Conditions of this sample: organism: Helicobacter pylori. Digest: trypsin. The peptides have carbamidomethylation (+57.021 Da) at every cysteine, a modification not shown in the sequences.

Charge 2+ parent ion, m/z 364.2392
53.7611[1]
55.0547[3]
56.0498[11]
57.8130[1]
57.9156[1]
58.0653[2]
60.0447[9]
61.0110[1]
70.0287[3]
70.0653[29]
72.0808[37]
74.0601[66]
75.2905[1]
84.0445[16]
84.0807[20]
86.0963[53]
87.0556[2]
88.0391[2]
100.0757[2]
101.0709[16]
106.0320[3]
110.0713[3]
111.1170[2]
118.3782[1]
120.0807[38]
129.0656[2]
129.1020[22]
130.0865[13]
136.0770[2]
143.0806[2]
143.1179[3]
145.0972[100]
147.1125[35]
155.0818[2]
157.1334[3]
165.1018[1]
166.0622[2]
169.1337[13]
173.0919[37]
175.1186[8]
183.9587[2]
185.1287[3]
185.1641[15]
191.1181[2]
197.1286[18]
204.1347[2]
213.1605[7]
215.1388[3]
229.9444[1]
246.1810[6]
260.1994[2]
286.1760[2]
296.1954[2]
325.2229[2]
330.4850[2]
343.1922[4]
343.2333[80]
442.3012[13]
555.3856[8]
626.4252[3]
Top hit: TALVPVK, probability 99%
Elemental formula: C34H62N8O9; Monoisotopic mass: 726.4640 Da; Matched intensity: 79%; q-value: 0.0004; Order taken from the database: none
Labelled peaks: 70.0653 [P immonium]; 72.0808 [V immonium]; 74.0601 [a1]; 84.0807 [K-NH3 immonium]; 86.0963 [L/I immonium]; 129.1020 [y1-H2O]; 130.0865 [y1-NH3]; 145.0972 [a2]; 147.1125 [y1]; 155.0818 [b2-H2O]; 157.1334 [AL-CO internal]; 169.1337 [VP-CO internal]; 173.0919 [b2]; 185.1287 [AL internal]; 185.1641 [LV-CO internal]; 197.1286 [VP internal]; 213.1605 [LV internal]; 246.1810 [y2]; 286.1760 [b3]; 296.1954 [VPV internal]; 325.2229 [y3-H2O]; 343.2333 [y3]; 442.3012 [y4]; 555.3856 [y5]; 626.4252 [y6]